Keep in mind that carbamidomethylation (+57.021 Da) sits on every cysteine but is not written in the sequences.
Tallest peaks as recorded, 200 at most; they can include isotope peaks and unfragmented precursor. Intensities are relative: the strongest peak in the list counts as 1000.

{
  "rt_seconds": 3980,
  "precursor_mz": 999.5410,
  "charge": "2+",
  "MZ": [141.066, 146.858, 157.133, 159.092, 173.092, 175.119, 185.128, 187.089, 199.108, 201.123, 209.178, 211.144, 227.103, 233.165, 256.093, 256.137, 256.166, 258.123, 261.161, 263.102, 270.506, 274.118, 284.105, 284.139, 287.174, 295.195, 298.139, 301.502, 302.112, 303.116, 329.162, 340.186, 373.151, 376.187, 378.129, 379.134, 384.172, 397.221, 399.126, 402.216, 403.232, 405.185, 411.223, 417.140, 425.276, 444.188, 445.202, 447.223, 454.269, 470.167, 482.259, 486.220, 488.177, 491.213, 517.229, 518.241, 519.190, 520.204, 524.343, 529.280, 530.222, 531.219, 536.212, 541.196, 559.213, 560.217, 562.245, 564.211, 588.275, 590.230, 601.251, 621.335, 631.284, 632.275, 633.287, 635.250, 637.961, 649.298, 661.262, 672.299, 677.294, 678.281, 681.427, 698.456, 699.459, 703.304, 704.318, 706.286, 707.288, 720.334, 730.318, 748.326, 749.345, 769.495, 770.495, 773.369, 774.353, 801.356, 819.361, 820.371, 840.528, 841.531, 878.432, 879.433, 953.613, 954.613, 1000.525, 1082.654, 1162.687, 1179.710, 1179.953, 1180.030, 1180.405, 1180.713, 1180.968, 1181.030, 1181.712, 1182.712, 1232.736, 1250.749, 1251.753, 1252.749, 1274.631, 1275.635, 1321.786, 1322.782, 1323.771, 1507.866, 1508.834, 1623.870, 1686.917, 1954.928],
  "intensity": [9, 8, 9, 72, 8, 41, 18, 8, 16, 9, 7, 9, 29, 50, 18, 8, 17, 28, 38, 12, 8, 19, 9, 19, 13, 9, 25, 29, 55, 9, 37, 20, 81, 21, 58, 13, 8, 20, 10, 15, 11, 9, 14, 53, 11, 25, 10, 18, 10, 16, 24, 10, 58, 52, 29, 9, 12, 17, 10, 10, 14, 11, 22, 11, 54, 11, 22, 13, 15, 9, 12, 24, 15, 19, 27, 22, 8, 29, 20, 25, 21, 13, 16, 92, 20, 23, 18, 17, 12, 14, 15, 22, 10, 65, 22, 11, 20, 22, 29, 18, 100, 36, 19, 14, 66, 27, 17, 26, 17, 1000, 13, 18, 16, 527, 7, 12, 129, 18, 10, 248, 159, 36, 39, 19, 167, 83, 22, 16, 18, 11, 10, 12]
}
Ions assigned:
175.119 y(1)
698.456 y(6)
769.495 y(7)
840.528 y(8)
953.613 y(9)
1082.654 y(10)
1179.710 y(11)
1250.749 y(12)
1321.786 y(13)
1507.866 y(14)
261.161 b(2)
376.187 b(3)
491.213 b(4)
677.294 b(5)
748.326 b(6)
819.361 b(7)
681.427 y(6)-NH3
1162.687 y(11)-NH3
1232.736 y(12)-H2O
730.318 b(6)-H2O
801.356 b(7)-H2O
233.165 a(2)
649.298 a(5)
720.334 a(6)
157.133 int IA-CO
185.128 int IA
199.108 int PT
227.103 int PE
256.166 int IAA
258.123 int WA
263.102 int FD
274.118 int DW-CO
298.139 int APE
302.112 int DW
329.162 int WAA
340.186 int PEI
373.151 int DWA
378.129 int FDD
411.223 int APEI
417.140 int DDW
425.276 int PTLL
444.188 int DWAA
482.259 int PEIAA
488.177 int DDWA
524.343 int PTLLV
564.211 int FDDW
159.092 imm(W)
303.116 int DW isotope
379.134 int FDD isotope
699.459 y(6) isotope
770.495 y(7) isotope
820.371 b(7) isotope
841.531 y(8) isotope
954.613 y(9) isotope
1251.753 y(12) isotope
1252.749 y(12) 2nd isotope
1322.782 y(13) isotope
Match: LFDDWAAPEIAAPTLLVR, 99%
PTMs: none; Theoretical neutral mass: 1997.0622 Da; Precursor mass error: +2.6 ppm; Intensity explained: 65%; Bonds covered: 12 of 17; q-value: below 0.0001; Precursor neutral mass: 1997.067 Da; Order not fixed by the main ion series: L1-F2, P13-V17

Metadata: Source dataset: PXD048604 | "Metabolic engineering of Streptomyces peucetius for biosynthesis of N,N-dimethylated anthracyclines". Source organism: Streptomyces peucetius subsp. caesius. The digestion used trypsin. For these measurements the instrument was Q Exactive HF and fragmentation was done by HCD.